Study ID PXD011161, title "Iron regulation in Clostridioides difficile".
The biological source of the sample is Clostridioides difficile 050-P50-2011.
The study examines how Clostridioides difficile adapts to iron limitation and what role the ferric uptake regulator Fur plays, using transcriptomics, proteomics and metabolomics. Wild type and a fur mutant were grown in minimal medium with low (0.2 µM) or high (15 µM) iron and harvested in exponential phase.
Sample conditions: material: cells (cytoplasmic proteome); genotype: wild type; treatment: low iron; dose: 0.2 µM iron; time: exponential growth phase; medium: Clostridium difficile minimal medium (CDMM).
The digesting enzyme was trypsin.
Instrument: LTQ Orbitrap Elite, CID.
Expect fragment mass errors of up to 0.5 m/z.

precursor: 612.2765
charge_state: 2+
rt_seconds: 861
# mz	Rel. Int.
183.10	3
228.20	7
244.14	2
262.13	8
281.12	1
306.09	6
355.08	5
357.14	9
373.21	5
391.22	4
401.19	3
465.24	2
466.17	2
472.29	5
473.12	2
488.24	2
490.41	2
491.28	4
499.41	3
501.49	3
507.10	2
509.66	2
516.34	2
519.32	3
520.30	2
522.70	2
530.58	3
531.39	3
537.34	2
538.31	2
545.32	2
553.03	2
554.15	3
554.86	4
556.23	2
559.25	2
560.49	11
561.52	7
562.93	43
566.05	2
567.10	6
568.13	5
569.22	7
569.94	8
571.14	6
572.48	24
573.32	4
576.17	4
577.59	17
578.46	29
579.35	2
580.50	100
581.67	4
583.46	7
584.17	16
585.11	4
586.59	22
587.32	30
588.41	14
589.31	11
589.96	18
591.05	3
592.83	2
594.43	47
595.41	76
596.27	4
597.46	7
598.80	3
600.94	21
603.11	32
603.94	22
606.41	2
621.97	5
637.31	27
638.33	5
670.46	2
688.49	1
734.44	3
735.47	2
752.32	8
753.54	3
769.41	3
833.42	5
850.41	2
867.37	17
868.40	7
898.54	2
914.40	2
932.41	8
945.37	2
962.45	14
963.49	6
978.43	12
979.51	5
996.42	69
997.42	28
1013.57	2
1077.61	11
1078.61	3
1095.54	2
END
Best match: VKEDDM[Oxidation]VEDK
Est. probability: 99%
Elemental formula: C49H82N12O22S
Labelled peaks: 996.42 (y8), 562.93 (y9^2+), 603.11 (precursor-18^2+), 587.32 (b5), 997.42 (y8 iso1), 637.31 (y5), 867.37 (y7), 588.41 (b5 iso1), 962.45 (b8), 978.43 (y8-18), 1077.61 (b9), 357.14 (b3), 262.13 (y2), 752.32 (y6), 569.22 (b5-18), 868.40 (y7 iso1), 228.20 (b2), 963.49 (b8 iso1), 638.33 (y5 iso1), 373.21 (y3-18), 979.51 (y8-18 iso1), 833.42 (b7), 391.22 (y3), 1078.61 (b9 iso1), 850.41 (y7-17), 945.37 (b8-17)